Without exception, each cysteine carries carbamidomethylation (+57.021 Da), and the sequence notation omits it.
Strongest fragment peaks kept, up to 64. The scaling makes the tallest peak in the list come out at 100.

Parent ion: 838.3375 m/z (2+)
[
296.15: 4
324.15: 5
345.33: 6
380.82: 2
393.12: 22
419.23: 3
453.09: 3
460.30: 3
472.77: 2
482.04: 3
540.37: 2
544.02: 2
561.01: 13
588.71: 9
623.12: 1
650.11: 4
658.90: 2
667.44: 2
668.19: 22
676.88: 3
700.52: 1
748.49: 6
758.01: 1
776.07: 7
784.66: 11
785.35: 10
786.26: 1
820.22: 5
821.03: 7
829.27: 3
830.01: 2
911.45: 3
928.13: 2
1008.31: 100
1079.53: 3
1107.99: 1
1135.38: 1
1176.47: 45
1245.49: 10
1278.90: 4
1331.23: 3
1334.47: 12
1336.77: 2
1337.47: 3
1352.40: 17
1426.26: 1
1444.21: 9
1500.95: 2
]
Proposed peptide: CYCP(ox)APYCQDIGR
How sure: 90%
Other possibilities: nothing close
Modified residues: oxidation on P4
Chemical formula: C69H102N20O23S3
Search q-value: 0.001
Protein: Spider venom protein (NPIL_327891, A0A8X6UUP1)
Marked peaks:
| m/z | ion |
|---|---|
| 1008.31 | y8 |
| 668.19 | b5 |
| 1352.40 | y11 |
| 1334.47 | y11-H2O |
| 748.49 | y6 |
| 345.33 | y3 |
| 324.15 | b2 |
| 296.15 | a2 |
| 650.11 | b5-H2O |
| 1331.23 | b10 |
| 460.30 | y4 |
| 676.88 | y11++ |
| 911.45 | y7 |
| 829.27 | p-H2O++ |
| 1079.53 | y9 |
| 540.37 | y9++ |

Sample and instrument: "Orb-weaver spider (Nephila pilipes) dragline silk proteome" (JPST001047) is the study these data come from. The biological material was derived from Nephila pilipes. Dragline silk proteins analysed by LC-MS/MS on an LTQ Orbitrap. Sample details: material: dragline silk. The peptides come from proteins digested with trypsin. Spectra were acquired on LTQ Orbitrap. Expect fragment mass errors of up to 0.5 m/z.